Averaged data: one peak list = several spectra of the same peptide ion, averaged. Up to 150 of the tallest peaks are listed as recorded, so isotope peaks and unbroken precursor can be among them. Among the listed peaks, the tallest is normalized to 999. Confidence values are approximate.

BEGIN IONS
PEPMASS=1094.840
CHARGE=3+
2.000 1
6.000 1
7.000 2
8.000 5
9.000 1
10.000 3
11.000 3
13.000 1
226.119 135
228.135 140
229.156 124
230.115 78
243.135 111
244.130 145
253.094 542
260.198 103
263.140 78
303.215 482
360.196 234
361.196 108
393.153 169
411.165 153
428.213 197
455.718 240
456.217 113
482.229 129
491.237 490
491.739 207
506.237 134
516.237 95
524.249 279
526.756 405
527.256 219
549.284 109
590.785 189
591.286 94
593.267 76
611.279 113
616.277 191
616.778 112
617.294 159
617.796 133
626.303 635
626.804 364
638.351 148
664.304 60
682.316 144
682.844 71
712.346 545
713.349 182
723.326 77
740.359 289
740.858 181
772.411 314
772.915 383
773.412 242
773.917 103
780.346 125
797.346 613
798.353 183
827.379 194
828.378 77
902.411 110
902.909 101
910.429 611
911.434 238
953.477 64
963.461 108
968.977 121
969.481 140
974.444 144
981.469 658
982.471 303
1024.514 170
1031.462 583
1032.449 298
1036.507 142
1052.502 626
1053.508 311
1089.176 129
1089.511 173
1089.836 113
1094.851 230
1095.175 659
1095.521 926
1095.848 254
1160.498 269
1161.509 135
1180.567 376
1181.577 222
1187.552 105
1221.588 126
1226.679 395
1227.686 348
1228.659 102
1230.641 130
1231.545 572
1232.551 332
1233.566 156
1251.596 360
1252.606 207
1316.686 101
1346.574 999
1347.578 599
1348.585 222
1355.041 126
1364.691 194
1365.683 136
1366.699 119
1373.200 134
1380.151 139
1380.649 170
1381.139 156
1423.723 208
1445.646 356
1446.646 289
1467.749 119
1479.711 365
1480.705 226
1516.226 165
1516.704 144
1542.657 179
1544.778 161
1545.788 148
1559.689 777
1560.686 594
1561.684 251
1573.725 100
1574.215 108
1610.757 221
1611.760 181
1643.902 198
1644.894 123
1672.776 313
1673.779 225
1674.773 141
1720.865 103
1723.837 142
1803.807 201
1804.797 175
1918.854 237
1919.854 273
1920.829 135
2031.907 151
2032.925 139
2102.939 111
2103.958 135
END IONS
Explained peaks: 228.135 internal LN, 253.094 b2, 303.215 y2, 393.153 b4-H2O, 411.165 b4, 428.213 internal QALD, 455.718 b9++, 456.217 b9++ isotope, 482.229 b10-H2O++, 491.237 b10++, 491.739 b10++ isotope, 506.237 b5-H2O, 516.237 y8++, 524.249 b5, 526.756 b11++, 527.256 b11++ isotope, 549.284 y4, 590.785 b12++, 591.286 b12++ isotope, 593.267 b6-H2O, 611.279 b6, 616.277 y10++, 616.778 y10++ isotope, 617.294 b13-H2O++, 617.796 b13-H2O++ isotope, 626.303 b13++, 626.804 b13++ isotope, 664.304 b7-H2O, 682.316 b7, 682.844 b14++, 712.346 y5, 713.349 y5 isotope, 723.326 y12++, 740.359 b15++, 740.858 b15++ isotope, 780.346 y13++, 797.346 b8, 798.353 b8 isotope, 827.379 y6, 828.378 y6 isotope, 902.411 y15++, 902.909 y15++ isotope, 910.429 b9, 911.434 b9 isotope, 953.477 a10, 963.461 b10-H2O, 968.977 b19++, 969.481 b19++ isotope, 974.444 y7, 981.469 b10, 982.471 b10 isotope, 1024.514 a11, 1031.462 y8, 1032.449 y8 isotope, 1052.502 b11, 1053.508 b11 isotope, 1089.176 prec-NH3+++, 1089.511 prec-NH3+++ isotope, 1089.836 prec-NH3+++ 2nd isotope, 1094.851 prec+++, 1095.175 prec+++ isotope, 1095.521 prec+++ 2nd isotope, 1095.848 prec+++ 3rd isotope, 1160.498 y9, 1161.509 y9 isotope, 1180.567 b12, 1181.577 b12 isotope, 1231.545 y10, 1232.551 y10 isotope, 1233.566 y10 2nd isotope, 1251.596 b13, 1252.606 b13 isotope, 1346.574 y11, 1347.578 y11 isotope, 1348.585 y11 2nd isotope, 1364.691 b14, 1365.683 b14 isotope, 1366.699 b14 2nd isotope, 1380.151 y25++, 1380.649 y25++ isotope, 1381.139 y25++ 2nd isotope, 1445.646 y12, 1446.646 y12 isotope, 1479.711 b15, 1480.705 b15 isotope, 1542.657 y13-NH3, 1559.689 y13, 1560.686 y13 isotope, 1561.684 y13 2nd isotope, 1610.757 b16, 1611.760 b16 isotope, 1672.776 y14, 1673.779 y14 isotope, 1674.773 y14 2nd isotope, 1723.837 b17, 1803.807 y15, 1804.797 y15 isotope, 1918.854 y16, 1919.854 y16 isotope, 1920.829 y16 2nd isotope, 2031.907 y17, 2032.925 y17 isotope, 2102.939 y18, 2103.958 y18 isotope
Best match: HDGTISADIAAQALDMLNVDAEGFDYMDRK
Estimated confidence: 99%
Other possibilities: -
Modifications: none; Formula: C139H216N38O50S2; Intensity explained: 83%; Cleavages seen: 25 of 29; From protein: Holliday junction branch migration complex subunit RuvB (ruvB, P0A812); Organism: Escherichia coli; Order taken from the database: H1-D2, G3-T4, M27-D28, R29-K30

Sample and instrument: Organism: Escherichia coli. Fragmentation mode: HCD.